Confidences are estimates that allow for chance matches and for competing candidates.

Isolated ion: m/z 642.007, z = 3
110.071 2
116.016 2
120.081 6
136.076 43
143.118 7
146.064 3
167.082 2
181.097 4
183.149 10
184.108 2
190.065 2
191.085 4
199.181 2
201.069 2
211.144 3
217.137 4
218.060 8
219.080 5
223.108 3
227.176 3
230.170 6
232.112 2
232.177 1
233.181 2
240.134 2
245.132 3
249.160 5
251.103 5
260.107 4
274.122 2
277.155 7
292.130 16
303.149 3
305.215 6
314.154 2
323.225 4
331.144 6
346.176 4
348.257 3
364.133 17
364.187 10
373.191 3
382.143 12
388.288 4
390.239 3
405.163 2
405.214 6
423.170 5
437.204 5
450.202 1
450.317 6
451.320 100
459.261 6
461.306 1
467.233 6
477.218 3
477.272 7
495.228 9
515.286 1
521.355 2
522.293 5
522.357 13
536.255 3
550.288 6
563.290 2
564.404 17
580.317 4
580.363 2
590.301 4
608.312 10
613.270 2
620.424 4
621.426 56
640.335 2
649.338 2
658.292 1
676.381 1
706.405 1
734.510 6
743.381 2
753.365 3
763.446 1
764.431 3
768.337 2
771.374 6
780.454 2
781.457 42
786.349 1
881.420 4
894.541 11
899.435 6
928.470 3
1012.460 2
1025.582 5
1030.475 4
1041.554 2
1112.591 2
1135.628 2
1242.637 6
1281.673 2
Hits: {"MSYLLYQMLC(cam)GIK(tmtpro)": 0.99}
PTMs: carbamidomethylation on C10 and a TMTpro tag on K13
Formula: C81[13C]7H143N17[15N]2O22S3
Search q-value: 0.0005
Observed mass: 1922.999 Da
Order not shown by the fragments: M1-S2
Fragment matches: 136.076 [immonium Y], 190.065 [int. C(cam)G-CO], 191.085 [a2], 199.181 [int. LL-CO], 201.069 [b2-H2O], 217.137 [int. ML-CO], 218.060 [int. C(cam)G], 219.080 [b2], 223.108 [int. SY-CO], 227.176 [int. LL], 232.112 [int. QM-CO], 245.132 [int. ML], 249.160 [int. YL-CO], 251.103 [int. SY], 260.107 [int. QM], 274.122 [int. LC(cam)], 277.155 [int. YL], 292.130 [int. YQ], 305.215 [intact tag], 331.144 [int. LC(cam)G], 346.176 [int. SYL-H2O], 364.133 [b3-H2O], 364.187 [int. SYL], 373.191 [int. QML], 382.143 [b3], 390.239 [int. YLL], 405.163 [int. MLC(cam)], 405.214 [int. LYQ], 423.170 [int. YQM], 451.320 [y1], 467.233 [a4], 477.218 [b4-H2O], 477.272 [int. SYLL], 495.228 [b4], 536.255 [int. LYQM], 564.404 [y2], 580.317 [a5], 590.301 [b5-H2O], 608.312 [b5], 621.426 [y3], 743.381 [a6], 753.365 [b6-H2O], 763.446 [y4-H2O], 764.431 [y4-NH3], 771.374 [b6], 781.457 [y4], 881.420 [b7-H2O], 894.541 [y5], 899.435 [b7], 1012.460 [b8-H2O], 1025.582 [y6], 1030.475 [b8]

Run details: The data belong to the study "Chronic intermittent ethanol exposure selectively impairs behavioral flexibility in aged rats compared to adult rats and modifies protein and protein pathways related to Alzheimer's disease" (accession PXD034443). Biological source: Rattus norvegicus. Experimental condition: material: hippocampus; time: young adult (8 weeks old at start); tmt mix: ethanol gavage and water gavage rats; fraction: 2. The digestion used trypsin. The peptides were measured on Q Exactive HF.